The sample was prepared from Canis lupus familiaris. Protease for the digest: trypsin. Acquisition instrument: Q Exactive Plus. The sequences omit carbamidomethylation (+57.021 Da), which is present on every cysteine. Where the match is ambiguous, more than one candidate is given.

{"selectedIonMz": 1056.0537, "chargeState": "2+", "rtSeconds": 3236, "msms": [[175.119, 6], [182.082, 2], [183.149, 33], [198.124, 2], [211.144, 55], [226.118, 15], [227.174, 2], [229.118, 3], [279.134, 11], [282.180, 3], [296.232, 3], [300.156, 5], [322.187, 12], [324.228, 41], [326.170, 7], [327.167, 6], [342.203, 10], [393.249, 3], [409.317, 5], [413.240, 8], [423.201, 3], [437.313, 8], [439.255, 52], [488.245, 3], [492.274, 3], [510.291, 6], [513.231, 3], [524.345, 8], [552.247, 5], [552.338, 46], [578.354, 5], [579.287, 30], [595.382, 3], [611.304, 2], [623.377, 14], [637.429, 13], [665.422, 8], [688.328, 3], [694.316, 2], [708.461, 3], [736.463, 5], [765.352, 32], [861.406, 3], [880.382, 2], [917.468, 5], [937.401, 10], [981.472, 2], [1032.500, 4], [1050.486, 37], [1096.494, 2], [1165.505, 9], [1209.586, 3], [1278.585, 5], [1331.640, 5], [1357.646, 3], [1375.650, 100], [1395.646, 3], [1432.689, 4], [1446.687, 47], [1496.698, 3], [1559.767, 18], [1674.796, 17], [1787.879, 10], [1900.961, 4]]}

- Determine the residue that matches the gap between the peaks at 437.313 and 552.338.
  It works out to 115.025, which fits aspartate (D) (residue mass 115.027).

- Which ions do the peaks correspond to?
  175.12: y1
322.19: y2
579.29: y4
694.32: y5
765.35: y6
880.38: y7
937.40: y8
1050.49: y9
1165.51: y10
1278.59: y11
1375.65: y12
688.33: y12++
1446.69: y13
1559.77: y14
1674.80: y15
1787.88: y16
1900.96: y17
211.14: b2
324.23: b3
437.31: b4
552.34: b5
665.42: b6
736.46: b7
1357.65: y12-H2O
183.15: a2
296.23: a3
409.32: a4
524.35: a5
637.43: a6
708.46: a7
227.17: int IL
229.12: int LD
282.18: int IAP
300.16: int DIA
326.17: int PLD
342.20: int ILD
413.24: int LDIA
439.26: int PILD
611.30: int PLDIGD
623.38: int PILDIA

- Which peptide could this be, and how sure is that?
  {"LPILDIAPLDIGDADQEFR": "99%"}

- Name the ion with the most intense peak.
  The peak at m/z 1375.650 is the ion y12, which here means the last 12 residues (PLDIGDADQEFR), charge 1+.